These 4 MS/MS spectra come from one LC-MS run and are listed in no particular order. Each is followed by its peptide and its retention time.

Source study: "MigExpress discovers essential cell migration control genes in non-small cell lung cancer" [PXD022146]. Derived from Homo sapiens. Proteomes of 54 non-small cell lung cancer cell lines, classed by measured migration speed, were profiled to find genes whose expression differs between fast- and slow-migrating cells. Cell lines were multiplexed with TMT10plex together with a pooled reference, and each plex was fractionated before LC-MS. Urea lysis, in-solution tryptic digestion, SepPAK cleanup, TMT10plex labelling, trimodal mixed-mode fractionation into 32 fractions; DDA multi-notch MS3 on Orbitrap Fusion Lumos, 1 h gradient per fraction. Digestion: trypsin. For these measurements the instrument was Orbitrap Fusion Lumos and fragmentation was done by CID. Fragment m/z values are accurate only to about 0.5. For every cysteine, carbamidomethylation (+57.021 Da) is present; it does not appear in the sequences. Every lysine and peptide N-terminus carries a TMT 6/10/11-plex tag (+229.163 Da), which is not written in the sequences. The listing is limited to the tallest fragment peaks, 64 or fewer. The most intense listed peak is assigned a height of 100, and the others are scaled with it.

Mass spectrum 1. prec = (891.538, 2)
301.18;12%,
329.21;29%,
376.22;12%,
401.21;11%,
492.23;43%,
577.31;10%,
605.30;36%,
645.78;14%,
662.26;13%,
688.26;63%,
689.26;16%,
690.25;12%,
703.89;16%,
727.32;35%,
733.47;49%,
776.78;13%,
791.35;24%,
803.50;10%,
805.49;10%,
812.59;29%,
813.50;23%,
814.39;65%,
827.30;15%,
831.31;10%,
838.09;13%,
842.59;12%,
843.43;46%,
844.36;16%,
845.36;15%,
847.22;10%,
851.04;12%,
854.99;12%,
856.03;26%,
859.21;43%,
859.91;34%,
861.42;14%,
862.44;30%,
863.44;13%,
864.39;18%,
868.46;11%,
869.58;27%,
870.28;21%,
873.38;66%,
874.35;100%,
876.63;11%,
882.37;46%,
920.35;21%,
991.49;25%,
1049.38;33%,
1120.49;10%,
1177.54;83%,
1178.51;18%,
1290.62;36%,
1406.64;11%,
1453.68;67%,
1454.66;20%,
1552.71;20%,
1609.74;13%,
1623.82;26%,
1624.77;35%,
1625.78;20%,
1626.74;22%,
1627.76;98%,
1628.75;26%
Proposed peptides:
1) VYIGEEEKK (very strong, 99%)
Identified fragments:
301.18 a1
329.21 b1
376.22 y1
492.23 b2
577.31 a3
605.30 b3
645.78 y7²⁺
662.26 b4
703.89 b8²⁺
727.32 y8²⁺
733.47 y2
791.35 b5
862.44 y3
863.44 y3 13C
882.37 precursor-H2O²⁺
920.35 b6
991.49 y4
1049.38 b7
1120.49 y5
1177.54 y6
1178.51 y6 13C
1290.62 y7
1406.64 b8
1453.68 y8
1454.66 y8 13C
Recorded at 23.8 min

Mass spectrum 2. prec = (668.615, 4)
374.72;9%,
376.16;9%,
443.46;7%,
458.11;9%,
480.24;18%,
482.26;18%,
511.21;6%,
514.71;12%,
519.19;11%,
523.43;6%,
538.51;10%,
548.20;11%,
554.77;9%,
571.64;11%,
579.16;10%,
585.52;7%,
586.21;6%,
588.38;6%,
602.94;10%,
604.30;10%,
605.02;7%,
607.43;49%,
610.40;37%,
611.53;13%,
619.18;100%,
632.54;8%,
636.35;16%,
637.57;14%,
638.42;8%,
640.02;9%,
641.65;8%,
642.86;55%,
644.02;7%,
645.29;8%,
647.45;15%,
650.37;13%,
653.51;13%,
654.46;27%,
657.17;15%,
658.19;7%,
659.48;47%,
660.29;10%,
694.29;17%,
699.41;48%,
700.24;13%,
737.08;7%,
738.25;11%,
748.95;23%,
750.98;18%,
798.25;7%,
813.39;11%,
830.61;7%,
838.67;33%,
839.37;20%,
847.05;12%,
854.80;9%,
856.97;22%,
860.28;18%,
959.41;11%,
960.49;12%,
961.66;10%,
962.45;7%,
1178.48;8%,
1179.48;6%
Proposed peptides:
1) MASPEDVSEVLAHIGTCLRK (very strong, 99%)
Identified fragments:
376.16 y1
482.26 y6²⁺
519.19 b3
605.02 y14³⁺
607.43 y8²⁺
642.86 y9²⁺
645.29 y3
694.29 b11²⁺
699.41 y10²⁺
748.95 y11²⁺
813.39 y12²⁺
854.80 b14²⁺
856.97 y13²⁺
860.28 b6
959.41 b7
Recorded at 45.8 min

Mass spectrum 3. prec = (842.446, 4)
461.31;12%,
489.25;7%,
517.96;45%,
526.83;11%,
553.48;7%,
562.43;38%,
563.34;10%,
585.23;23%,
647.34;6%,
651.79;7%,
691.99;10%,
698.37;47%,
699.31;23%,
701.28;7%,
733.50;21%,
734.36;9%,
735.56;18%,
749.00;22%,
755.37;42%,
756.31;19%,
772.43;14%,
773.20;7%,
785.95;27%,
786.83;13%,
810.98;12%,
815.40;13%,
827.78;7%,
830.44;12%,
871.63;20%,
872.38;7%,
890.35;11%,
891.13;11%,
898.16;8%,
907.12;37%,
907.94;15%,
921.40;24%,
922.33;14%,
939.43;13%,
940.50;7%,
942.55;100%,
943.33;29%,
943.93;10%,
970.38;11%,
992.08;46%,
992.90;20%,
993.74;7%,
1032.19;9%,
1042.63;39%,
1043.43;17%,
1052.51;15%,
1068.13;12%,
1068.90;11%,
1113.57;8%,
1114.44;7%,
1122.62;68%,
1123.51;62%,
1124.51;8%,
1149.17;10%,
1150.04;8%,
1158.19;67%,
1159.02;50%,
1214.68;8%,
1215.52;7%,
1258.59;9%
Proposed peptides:
1) ELLLGPSIACTVAELTSQNNRDHCALVR (very strong, 99%)
Identified fragments:
562.43 b9²⁺ or y14³⁺
585.23 b3
698.37 b4
699.31 b4 13C
755.37 b5 or y6
772.43 y20³⁺
785.95 y13²⁺
871.63 y23³⁺
907.12 y15²⁺
921.40 b7-H2O
922.33 b7-H2O 13C
939.43 b7
942.55 y16²⁺
992.08 y17²⁺
1042.63 y18²⁺
1052.51 b8
1113.57 y19-H2O²⁺
1122.62 y19²⁺
1158.19 y20²⁺
1214.68 y21²⁺
1258.59 y22²⁺
Recorded at 49.1 min

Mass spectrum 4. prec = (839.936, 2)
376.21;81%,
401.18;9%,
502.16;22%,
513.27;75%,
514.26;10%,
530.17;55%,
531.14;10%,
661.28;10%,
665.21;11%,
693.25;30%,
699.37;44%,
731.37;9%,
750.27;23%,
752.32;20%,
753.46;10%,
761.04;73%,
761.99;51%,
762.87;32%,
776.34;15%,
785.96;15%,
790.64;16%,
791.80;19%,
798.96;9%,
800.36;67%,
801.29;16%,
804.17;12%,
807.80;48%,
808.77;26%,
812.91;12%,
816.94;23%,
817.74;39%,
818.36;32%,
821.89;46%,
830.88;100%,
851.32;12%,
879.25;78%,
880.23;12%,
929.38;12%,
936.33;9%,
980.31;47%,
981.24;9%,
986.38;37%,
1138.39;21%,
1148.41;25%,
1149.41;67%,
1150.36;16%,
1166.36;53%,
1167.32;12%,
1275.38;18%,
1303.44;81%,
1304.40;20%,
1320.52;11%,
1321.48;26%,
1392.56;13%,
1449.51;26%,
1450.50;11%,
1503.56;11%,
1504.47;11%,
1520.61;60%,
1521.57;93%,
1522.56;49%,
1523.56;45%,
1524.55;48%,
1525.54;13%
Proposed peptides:
1) GGGEYGETWHK (very strong, 99%)
Identified fragments:
376.21 y1
401.18 b3
502.16 a4
513.27 y2
514.26 y2 13C
530.17 b4
531.14 b4 13C
665.21 a5
693.25 b5
699.37 y3
750.27 b6
800.36 y4
801.29 y4 13C
830.88 precursor-H2O²⁺
851.32 a7
879.25 b7
880.23 b7 13C
929.38 y5
980.31 b8
981.24 b8 13C
986.38 y6
1138.39 a9
1148.41 b9-H2O
1149.41 y7
1150.36 y7 13C
1166.36 b9
1167.32 b9 13C
1303.44 b10
1304.40 b10 13C
1392.56 y10
Recorded at 19.7 min